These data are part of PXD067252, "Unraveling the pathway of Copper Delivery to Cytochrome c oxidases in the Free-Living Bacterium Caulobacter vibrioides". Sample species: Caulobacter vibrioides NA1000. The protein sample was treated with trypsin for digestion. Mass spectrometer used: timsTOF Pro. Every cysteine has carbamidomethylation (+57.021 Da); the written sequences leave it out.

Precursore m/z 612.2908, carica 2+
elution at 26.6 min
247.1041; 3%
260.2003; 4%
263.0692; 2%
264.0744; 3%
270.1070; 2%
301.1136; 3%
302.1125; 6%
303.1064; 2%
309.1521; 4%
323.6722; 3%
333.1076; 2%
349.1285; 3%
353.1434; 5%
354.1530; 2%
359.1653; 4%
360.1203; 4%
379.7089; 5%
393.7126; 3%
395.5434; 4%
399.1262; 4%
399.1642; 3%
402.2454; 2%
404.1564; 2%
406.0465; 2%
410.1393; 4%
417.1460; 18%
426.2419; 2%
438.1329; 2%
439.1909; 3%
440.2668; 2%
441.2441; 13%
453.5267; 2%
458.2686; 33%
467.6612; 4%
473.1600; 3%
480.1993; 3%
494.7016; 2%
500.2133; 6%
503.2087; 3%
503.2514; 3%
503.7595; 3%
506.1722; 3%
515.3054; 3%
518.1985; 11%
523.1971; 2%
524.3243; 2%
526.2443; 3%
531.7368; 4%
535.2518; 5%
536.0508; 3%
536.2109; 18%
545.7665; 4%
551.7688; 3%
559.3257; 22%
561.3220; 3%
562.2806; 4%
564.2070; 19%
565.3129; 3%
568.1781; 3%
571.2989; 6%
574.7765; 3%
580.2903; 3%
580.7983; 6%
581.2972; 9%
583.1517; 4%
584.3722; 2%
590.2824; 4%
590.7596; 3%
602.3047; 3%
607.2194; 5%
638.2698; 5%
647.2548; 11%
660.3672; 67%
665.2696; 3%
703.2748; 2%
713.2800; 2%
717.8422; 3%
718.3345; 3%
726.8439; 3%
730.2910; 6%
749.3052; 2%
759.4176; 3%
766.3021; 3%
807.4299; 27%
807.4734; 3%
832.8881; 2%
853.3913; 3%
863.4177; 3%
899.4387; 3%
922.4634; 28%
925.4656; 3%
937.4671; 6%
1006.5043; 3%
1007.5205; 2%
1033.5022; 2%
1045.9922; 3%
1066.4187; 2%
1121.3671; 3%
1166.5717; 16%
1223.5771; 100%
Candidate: GPM(+15.99)DFTTPVSR - secure, 99%
Mods: oxidation on M3 | Calculated monoisotopic mass: 1222.5652 Da | Explained intensity: 61% | Species: Caulobacter vibrioides | Observed mass: 1222.567 Da
Identified fragments:
458.2686 → y4
559.3257 → y5
660.3672 → y6
807.4299 → y7
922.4634 → y8
535.2518 → y9(2+)
1166.5717 → y10
302.1125 → b3
417.1460 → b4
564.2070 → b5
665.2696 → b6
766.3021 → b7
440.2668 → y4-H2O
441.2441 → y4-NH3
503.2514 → y9-CH4SO(2+)
526.2443 → y9-H2O(2+)
574.7765 → y10-H2O(2+)
353.1434 → b4-CH4SO
399.1262 → b4-H2O
500.2133 → b5-CH4SO
647.2548 → b6-H2O
580.2903 → precursor-CH4SO(2+)
1223.5771 → precursor
263.0692 → internal M(+15.99)D
360.1203 → internal PM(+15.99)D
410.1393 → internal M(+15.99)DF